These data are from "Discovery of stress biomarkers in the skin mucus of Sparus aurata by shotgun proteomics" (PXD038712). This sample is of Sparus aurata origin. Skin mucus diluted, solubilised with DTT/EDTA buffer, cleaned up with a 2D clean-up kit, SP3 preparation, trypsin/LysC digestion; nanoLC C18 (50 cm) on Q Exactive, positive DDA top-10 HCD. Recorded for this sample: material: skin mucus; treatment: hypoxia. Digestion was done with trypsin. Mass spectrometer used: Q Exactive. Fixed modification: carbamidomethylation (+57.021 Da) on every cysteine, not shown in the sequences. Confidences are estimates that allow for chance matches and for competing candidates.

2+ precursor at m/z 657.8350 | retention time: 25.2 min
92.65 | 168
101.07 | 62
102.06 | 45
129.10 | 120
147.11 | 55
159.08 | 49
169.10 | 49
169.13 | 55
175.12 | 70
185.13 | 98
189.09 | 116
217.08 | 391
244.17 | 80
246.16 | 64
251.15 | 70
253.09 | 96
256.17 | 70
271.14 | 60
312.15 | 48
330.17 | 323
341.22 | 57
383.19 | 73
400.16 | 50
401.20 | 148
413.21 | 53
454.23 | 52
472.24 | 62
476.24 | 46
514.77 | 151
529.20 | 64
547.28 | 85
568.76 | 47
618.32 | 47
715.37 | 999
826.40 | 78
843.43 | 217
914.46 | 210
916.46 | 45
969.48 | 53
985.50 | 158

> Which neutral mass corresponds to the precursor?
It comes to 1313.655 Da, via (m/z − 1.00728) × 2.

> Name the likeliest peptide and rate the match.
SELAAQPAATEAR [99%]

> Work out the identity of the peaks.
- 101.07: imm(Q)
- 102.06: imm(E)
- 169.10: PA internal
- 175.12: y1
- 185.13: LA internal
- 189.09: a2
- 217.08: b2
- 246.16: y2
- 256.17: LAA internal
- 271.14: AAQ internal
- 312.15: b3-H2O
- 330.17: b3
- 383.19: b4-H2O
- 401.20: b4
- 413.21: y8-H2O 2+
- 454.23: b5-H2O
- 472.24: b5
- 476.24: y4
- 547.28: y5
- 618.32: y6
- 715.37: y7
- 826.40: y8-NH3
- 843.43: y8
- 914.46: y9
- 985.50: y10

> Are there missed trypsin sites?
No missed cleavages.

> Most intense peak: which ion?
Ion: y7. m/z: 715.37. Corresponds to the last 7 residues (PAATEAR), charge 1+.

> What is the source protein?
Protein phosphatase 1 regulatory subunit 9B (PPP1R9B, A0A671XSU9), residues 365 to 377.

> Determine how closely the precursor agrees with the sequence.
Compared with the calculated m/z (657.8360), the error amounts to -1.6 ppm.